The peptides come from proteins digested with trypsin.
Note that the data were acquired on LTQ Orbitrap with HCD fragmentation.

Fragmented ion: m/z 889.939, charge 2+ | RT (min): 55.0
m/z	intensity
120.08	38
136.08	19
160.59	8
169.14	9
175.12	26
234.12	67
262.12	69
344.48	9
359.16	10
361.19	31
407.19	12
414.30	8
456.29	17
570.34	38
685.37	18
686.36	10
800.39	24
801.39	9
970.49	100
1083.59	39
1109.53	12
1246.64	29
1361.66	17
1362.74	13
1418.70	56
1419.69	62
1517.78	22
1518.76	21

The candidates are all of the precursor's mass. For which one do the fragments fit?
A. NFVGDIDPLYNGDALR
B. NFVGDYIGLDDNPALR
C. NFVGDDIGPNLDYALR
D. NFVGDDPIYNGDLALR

NFVGDYIGLDDNPALR (B). Number of matched b and y ions: 7 for A, 13 for B, 7 for C and 7 for D.

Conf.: confident, 99%
Explained peaks:
- 175.12: y(1) +R
- 456.29: y(4) +PAL
- 570.34: y(5) +N
- 685.37: y(6) +D
- 800.39: y(7) +D
- 970.49: y(9) +GL
- 1083.59: y(10) +I
- 1246.64: y(11) +Y
- 1361.66: y(12) +D
- 1418.70: y(13) +G
- 1517.78: y(14) +V
- 262.12: b(2) +NF
- 361.19: b(3) +V
- 234.12: a(2)
- 120.08: imm(F)
- 136.08: imm(Y)